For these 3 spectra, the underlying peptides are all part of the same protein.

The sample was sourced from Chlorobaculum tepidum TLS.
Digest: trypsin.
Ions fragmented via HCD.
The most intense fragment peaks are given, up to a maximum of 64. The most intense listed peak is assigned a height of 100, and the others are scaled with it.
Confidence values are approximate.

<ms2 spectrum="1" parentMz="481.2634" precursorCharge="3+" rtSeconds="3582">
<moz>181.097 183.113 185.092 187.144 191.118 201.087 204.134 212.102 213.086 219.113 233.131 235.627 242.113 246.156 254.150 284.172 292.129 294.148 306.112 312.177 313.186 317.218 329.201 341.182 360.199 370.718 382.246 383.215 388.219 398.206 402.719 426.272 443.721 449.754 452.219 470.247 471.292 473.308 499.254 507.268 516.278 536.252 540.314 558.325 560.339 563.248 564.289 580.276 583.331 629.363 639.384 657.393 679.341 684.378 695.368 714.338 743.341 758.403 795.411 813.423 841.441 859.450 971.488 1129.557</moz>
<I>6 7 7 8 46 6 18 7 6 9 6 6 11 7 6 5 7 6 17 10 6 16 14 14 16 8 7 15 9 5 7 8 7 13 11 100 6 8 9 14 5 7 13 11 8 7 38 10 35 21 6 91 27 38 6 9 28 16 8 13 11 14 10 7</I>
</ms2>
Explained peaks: 312.177 [y2 +HR], 383.215 [y3 +A], 470.247 [y4 +S], 235.627 [y4(2+)], 583.331 [y5 +L], 684.378 [y6 +T], 813.423 [y7 +E], 971.488 [y9 +SA], 1129.557 [y11 +SA], 471.292 [b5], 558.325 [b6 +S], 629.363 [b7 +A], 758.403 [b8 +E], 859.450 [b9 +T], 795.411 [y7-H2O], 398.206 [y7-H2O(2+)], 183.113 [b2-NH3], 382.246 [b4-H2O], 540.314 [b6-H2O], 841.441 [b9-H2O]
What it could be:
  KALSASAETLSAHR | 0.99

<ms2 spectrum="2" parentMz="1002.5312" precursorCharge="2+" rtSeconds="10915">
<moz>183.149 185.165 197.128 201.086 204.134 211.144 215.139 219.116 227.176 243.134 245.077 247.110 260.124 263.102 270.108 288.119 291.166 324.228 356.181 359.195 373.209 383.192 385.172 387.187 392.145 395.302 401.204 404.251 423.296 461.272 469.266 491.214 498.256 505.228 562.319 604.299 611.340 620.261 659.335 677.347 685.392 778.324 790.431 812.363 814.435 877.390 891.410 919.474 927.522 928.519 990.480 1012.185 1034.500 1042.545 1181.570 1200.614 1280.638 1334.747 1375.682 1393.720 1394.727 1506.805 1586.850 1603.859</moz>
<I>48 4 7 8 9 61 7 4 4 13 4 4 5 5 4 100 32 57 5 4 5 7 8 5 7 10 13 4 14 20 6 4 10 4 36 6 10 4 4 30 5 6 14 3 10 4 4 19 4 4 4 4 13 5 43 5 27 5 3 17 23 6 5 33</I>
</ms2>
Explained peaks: 204.134 [y2 +GK], 291.166 [y3 +S], 404.251 [y4 +I], 461.272 [y5 +G], 562.319 [y6 +T], 677.347 [y7 +D], 790.431 [y8 +I], 919.474 [y9 +E], 1034.500 [y10 +D], 1181.570 [y11 +F], 1280.638 [y12 +V], 1393.720 [y13 +L], 1506.805 [y14 +I], 1603.859 [y15 +P], 288.119 [b3 +SAE], 401.204 [b4 +L], 498.256 [b5 +P], 611.340 [b6 +I], 659.335 [y7-H2O], 270.108 [b3-H2O], 383.192 [b4-H2O], 260.124 [a3], 373.209 [a4], 183.149 [internal-LP-CO], 201.086 [internal-AE], 211.144 [internal-LP], 215.139 [internal-EL-CO], 227.176 [internal-IL], 243.134 [internal-EL], 245.077 [internal-DE], 263.102 [internal-FD], 324.228 [internal-LPI], 359.195 [internal-TGIS], 387.187 [internal-IDTG], 392.145 [internal-FDE], 423.296 [internal-PILV], 491.214 [internal-VFDE], 505.228 [internal-FDEI], 685.392 [internal-PILVFD], 1394.727 [y13 iso1]
What it could be:
  SAELPILVFDEIDTGISGK | 0.99

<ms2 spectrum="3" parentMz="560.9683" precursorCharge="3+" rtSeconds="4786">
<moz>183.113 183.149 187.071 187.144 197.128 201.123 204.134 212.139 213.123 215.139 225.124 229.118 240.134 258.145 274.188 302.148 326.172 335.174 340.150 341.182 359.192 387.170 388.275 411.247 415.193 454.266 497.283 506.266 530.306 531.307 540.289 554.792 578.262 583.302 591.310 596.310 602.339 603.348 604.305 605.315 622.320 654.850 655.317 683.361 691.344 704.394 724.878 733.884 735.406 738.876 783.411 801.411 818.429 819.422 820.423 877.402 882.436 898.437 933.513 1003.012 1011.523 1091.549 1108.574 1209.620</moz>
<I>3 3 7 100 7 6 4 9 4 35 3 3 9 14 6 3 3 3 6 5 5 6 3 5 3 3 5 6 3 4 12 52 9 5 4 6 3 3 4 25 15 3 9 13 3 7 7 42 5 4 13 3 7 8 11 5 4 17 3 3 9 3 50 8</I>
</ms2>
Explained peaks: 274.188 [y2 +VR], 411.247 [y3 +H], 540.289 [y4 +E], 655.317 [y5 +D], 783.411 [y6 +K], 898.437 [y7 +D], 1011.523 [y8 +L], 506.266 [y8(2+)], 1108.574 [y9 +P], 554.792 [y9(2+)], 1209.620 [y10 +T], 605.315 [y10(2+)], 654.850 [y11(2+) +V], 683.361 [y12(2+) +G], 733.884 [y13(2+) +T], 215.139 [b2 +TL], 1091.549 [y9-NH3], 596.310 [y10-H2O(2+)], 724.878 [y13-H2O(2+)], 197.128 [b2-H2O], 454.266 [b5-H2O], 187.144 [a2], 183.113 [internal-VT-H2O], 201.123 [internal-VT], 229.118 [internal-LD], 240.134 [internal-TGV-H2O], 258.145 [internal-TGV], 326.172 [internal-PLD], 359.192 [internal-TGVT]
What it could be:
  TLTGVTPLDKDEHVR | 0.99

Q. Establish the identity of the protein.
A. DNA repair protein RecN (recN, Q8KC12).

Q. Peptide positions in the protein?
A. KALSASAETLSAHR (354-367), SAELPILVFDEIDTGISGK (461-479), TLTGVTPLDKDEHVR (525-539).

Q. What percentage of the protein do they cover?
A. Sequence coverage: 48/568 residues, 8%.